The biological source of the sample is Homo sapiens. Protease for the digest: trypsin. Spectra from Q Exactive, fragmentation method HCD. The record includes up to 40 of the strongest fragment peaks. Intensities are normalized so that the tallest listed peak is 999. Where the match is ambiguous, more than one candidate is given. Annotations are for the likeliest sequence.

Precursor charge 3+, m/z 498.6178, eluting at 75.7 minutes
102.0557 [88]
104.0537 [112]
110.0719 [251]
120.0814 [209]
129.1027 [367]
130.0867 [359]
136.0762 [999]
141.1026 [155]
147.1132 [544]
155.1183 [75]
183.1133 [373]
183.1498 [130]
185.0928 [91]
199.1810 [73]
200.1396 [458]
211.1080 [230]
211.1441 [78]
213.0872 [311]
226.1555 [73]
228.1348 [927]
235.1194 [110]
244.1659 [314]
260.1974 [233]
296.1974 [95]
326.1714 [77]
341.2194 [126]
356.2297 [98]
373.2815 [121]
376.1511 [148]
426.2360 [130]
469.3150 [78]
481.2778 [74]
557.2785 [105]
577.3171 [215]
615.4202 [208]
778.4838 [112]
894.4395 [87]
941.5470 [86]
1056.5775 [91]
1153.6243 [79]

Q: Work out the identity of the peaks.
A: {"y1 +K": 147.1132, "y2 +I": 260.1974, "y3 +I": 373.2815, "y4 +K(+114.04)": 615.4202, "y5 +Y": 778.4838, "y6 +Y": 941.5470, "y7 +D": 1056.5775, "y8 +P": 1153.6243, "y8 2+": 577.3171, "b2 +LN": 228.1348, "b3 +L": 341.2194, "y1-H2O": 129.1027, "y1-NH3": 130.0867, "b2-NH3": 211.1080, "a2": 200.1396, "internal LP-CO": 183.1498, "internal PD-CO": 185.0928, "internal LP": 211.1441, "internal PD": 213.0872, "internal LPD": 326.1714, "internal K(+114.04)I": 356.2297, "internal PDY": 376.1511, "internal K(+114.04)II": 469.3150, "internal PDYYK(+114.04)I": 894.4395, "immonium Y": 136.0762}

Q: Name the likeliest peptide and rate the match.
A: LNLPDYYK(+114.04)IIK (0.99)